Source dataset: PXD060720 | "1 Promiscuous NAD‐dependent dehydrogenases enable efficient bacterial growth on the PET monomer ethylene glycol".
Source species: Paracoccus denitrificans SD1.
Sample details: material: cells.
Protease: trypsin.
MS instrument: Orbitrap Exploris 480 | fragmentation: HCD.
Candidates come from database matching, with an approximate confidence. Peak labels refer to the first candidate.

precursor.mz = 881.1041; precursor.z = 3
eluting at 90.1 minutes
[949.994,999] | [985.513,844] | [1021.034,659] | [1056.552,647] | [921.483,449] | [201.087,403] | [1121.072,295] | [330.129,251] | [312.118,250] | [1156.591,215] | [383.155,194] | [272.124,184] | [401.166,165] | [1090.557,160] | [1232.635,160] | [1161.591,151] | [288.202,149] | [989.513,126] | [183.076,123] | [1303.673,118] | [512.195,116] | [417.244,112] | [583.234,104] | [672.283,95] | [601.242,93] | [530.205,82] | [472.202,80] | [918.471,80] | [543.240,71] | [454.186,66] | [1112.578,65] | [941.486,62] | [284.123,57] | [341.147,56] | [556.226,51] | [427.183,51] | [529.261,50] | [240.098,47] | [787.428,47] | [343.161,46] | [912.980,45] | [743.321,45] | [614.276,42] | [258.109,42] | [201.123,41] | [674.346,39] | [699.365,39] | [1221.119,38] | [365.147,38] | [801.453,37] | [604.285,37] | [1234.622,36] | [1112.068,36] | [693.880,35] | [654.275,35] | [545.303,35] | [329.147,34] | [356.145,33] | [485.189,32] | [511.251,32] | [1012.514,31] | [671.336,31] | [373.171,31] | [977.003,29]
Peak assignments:
288.202: y2 +LR
417.244: y3 +E
801.453: y6 +IRD
693.880: y11(2+)
921.483: y15(2+)
949.994: y16(2+) +G
985.513: y17(2+) +A
1021.034: y18(2+) +A
1056.552: y19(2+) +A
1121.072: y20(2+) +E
1156.591: y21(2+) +A
1221.119: y22(2+) +E
201.087: b2 +EA
330.129: b3 +E
401.166: b4 +A
530.205: b5 +E
601.242: b6 +A
672.283: b7 +A
743.321: b8 +A
941.486: y16-NH3(2+)
977.003: y17-NH3(2+)
1012.514: y18-NH3(2+)
1112.068: y20-H2O(2+)
183.076: b2-H2O
312.118: b3-H2O
383.155: b4-H2O
512.195: b5-H2O
583.234: b6-H2O
654.275: b7-H2O
373.171: a4
240.098: int. QE-H2O
258.109: int. QE
272.124: int. AEA
343.161: int. AEAA
1112.578: y20-H2O(2+) isotope
Call: EAEAEAAAGPTQEELLTEIRDELR [99%]
Mods: none; Molecular formula: C110H181N31O44; Theoretical neutral mass: 2640.2879 Da; Share of listed intensity explained: 79%; Backbone bonds with an ion: 12 of 23; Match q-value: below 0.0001; Organism: Paracoccus denitrificans; Order taken from the database: E1-A2, P10-E13, E14-E18, I19-D21, L23-R24